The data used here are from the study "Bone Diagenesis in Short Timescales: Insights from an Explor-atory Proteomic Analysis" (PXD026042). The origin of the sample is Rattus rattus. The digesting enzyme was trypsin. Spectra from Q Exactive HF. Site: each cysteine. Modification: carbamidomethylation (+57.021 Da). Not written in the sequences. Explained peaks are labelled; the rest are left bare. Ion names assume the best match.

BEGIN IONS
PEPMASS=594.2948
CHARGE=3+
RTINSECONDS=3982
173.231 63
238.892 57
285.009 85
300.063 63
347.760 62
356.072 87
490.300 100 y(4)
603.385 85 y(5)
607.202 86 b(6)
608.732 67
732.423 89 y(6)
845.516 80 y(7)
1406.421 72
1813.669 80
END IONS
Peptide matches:
* GM[Oxidation]GTDEDTLIEILTTR - very likely, 90%
PTMs: oxidation on M2
Molecular formula: C73H125N19O30S
Precursor error: +3.7 ppm
Explained intensity: 41%
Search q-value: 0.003
Observed mass: 1779.863 Da
Order not fixed by the main ion series: G1-E6, D7-L9, L13-R16